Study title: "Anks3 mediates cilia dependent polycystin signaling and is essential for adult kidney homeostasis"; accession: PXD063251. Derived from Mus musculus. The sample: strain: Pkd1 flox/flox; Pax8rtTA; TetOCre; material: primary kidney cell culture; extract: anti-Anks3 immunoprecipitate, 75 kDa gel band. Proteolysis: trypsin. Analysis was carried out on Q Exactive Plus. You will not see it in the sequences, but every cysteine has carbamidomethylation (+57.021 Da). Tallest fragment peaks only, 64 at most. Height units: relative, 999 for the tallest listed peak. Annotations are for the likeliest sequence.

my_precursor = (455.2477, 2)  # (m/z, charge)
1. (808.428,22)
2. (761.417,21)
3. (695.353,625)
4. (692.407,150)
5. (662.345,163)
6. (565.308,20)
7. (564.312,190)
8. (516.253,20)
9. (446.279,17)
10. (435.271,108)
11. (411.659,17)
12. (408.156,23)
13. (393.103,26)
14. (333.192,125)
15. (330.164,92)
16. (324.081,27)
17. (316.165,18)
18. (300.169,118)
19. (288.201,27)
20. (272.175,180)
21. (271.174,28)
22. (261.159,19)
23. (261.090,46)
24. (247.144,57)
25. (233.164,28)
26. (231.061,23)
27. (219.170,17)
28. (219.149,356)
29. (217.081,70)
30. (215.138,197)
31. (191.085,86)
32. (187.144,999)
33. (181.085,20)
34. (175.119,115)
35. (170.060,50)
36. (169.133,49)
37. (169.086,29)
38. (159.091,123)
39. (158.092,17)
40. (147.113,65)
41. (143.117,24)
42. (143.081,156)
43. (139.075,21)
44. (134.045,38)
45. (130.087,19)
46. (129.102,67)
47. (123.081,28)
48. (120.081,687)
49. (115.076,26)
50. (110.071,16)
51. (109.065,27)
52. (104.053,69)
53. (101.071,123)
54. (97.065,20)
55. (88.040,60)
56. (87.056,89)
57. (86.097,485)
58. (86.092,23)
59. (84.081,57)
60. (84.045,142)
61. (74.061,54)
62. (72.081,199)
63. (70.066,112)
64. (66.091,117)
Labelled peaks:
175.119: y1 +R
288.201: y2 +I
435.271: y3 +F
564.312: y4 +E
695.353: y5 +M
215.138: b2 +TL
158.092: y1-17
271.174: y2-17
74.061: a1
187.144: a2
233.164: internal FI-28
261.090: internal ME
261.159: internal FI
408.156: internal MEF
84.045: immonium E-18
86.097: immonium L/I
104.053: immonium M
120.081: immonium F
Best match: TLMEFIR
Reliability: very strong, 99%
Other possibilities: none
Modified residues: none
Elemental formula: C41H68N10O11S
Monoisotopic mass: 908.4790 Da
Precursor error: +2.1 ppm
Matched intensity: 55%
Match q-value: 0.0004
Protein match: Threonine--tRNA ligase 1, cytoplasmic (Tars1, Q9D0R2)
Residues: 354-360
Measured neutral mass: 908.481 Da
Specificity: one end was not made by the enzyme
Order not fixed by the main ion series: T1-L2